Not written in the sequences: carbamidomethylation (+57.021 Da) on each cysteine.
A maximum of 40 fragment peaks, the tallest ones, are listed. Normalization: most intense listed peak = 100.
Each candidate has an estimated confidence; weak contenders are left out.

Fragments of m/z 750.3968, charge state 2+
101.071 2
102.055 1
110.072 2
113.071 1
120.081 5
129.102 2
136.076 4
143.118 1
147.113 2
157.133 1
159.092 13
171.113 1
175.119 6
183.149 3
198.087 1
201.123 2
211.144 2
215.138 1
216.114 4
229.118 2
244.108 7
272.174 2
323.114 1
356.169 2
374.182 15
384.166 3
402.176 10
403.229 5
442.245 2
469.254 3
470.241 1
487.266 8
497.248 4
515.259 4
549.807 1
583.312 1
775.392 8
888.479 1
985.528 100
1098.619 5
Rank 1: GTGWIPIGSLDVER
Match confidence: 90%
PTMs: none; Calculated monoisotopic mass: 1498.7780 Da; Intensity explained: 87%; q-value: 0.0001; Protein match: Nebulin isoform X1 (neb, A0AC58GGB3); Position in protein: 930-943; Organism: Danio rerio; Observed mass: 1498.779 Da
Interpreted peaks: 102.055 -> imm. E, 143.118 -> int. IG-CO, 159.092 -> imm. W, 171.113 -> int. IG, 175.119 -> y1, 183.149 -> int. IP-CO, 198.087 -> b3-H2O, 201.123 -> int. SL, 211.144 -> int. IP, 216.114 -> int. GW-CO, 229.118 -> int. LD, 244.108 -> int. GW, 374.182 -> a4, 384.166 -> b4-H2O, 402.176 -> b4, 403.229 -> y3, 487.266 -> a5, 497.248 -> b5-H2O, 515.259 -> b5, 549.807 -> y10++, 583.312 -> int. PIGSLD, 775.392 -> y7, 888.479 -> y8, 985.528 -> y9, 1098.619 -> y10

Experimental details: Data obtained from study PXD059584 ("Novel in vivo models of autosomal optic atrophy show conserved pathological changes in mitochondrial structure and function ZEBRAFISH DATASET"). The biological material was derived from Danio rerio. The sample: material: larval heads. Digested with trypsin. Spectrometer: Q Exactive. Fragment m/z values are singly charged equivalents where a charge could be assigned, and as recorded otherwise.